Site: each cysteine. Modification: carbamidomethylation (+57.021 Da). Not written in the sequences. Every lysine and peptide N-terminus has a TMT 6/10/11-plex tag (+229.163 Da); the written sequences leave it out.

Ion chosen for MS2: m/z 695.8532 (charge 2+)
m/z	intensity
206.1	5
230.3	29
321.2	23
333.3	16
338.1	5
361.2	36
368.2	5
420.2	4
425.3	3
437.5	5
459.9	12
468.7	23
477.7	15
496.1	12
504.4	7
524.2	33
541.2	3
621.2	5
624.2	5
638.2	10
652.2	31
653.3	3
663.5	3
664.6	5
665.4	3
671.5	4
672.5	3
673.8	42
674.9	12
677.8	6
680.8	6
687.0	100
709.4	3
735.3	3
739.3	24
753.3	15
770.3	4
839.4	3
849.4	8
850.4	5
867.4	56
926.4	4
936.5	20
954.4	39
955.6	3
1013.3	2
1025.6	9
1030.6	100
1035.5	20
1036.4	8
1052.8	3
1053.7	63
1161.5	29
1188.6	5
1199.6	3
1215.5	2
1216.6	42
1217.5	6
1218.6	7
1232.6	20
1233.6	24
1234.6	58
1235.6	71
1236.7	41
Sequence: MYQTNSVYR, 0.99
Mods: only the fixed ones
Calculated mass: 1389.6914 Da
Mass error: +0.3 ppm
Intensity explained: 60%
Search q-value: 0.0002
Residues the ladder does not order: N5-S6
What each peak is: [(321.2, "y2-NH3"), (333.3, "a1"), (338.1, "y2"), (361.2, "b1"), (420.2, "y3-NH3"), (496.1, "a2"), (524.2, "y4 or b2"), (624.2, "a3"), (638.2, "y5"), (652.2, "b3"), (653.3, "b3 isotope"), (687.0, "prec-H2O 2+"), (735.3, "b4-H2O"), (739.3, "y6"), (753.3, "b4"), (839.4, "a5"), (867.4, "y7"), (926.4, "a6"), (936.5, "b6-H2O"), (954.4, "b6"), (955.6, "b6 isotope"), (1025.6, "a7"), (1030.6, "y8"), (1035.5, "b7-H2O"), (1036.4, "b7-H2O isotope"), (1053.7, "b7"), (1188.6, "a8"), (1199.6, "b8-NH3"), (1216.6, "b8"), (1217.5, "b8 isotope")]

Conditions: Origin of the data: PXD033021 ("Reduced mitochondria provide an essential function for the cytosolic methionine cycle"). organism=Paratrimastix pyriformis. Sample details: material: cells; tmt channels: differential centrifugation subcellular fractions (LOPIT). The protease here was trypsin. Spectra were acquired by CID fragmentation; the instrument was Orbitrap Fusion. Fragment m/z values are accurate only to about 0.5.